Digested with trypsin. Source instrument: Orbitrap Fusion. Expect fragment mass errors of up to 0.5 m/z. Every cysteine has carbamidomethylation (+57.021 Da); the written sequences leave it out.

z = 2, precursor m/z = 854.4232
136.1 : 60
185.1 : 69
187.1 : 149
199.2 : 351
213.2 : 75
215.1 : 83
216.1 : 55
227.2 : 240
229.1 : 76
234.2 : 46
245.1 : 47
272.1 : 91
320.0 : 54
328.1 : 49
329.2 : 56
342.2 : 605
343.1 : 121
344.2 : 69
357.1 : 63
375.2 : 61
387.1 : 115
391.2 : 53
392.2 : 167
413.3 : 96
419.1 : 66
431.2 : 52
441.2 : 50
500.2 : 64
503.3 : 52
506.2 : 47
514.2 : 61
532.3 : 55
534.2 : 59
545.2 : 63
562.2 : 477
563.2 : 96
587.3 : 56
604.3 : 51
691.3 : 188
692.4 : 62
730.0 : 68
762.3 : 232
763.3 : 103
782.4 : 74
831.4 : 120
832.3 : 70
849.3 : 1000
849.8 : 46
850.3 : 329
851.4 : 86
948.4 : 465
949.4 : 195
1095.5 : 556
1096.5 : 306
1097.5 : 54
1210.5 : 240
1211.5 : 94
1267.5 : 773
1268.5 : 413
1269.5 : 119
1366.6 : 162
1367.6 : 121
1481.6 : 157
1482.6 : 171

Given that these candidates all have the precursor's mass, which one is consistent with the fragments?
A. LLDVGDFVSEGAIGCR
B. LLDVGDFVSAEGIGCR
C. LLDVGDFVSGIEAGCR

LLDVGDFVSAEGIGCR, option B. b and y ions with a match: 12 for A, 14 for B and 12 for C.

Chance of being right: 0.99
Fragment ions:
849.3: y8
1267.5: y12
342.2: b3
1095.5: y10
562.2: y5
948.4: y9
1268.5: y12 iso1
199.2: a2
1096.5: y10 iso1
1210.5: y11
227.2: b2
762.3: y7
949.4: y9 iso1
691.3: y6
1482.6: y14 iso1
392.2: y3
1366.6: y13
1481.6: y14
1367.6: y13 iso1
831.4: y8-H2O or a8
763.3: y7 iso1
563.2: y5 iso1
413.3: a4
1211.5: y11 iso1
545.2: y5-NH3
692.4: y6 iso1
375.2: y3-NH3
441.2: b4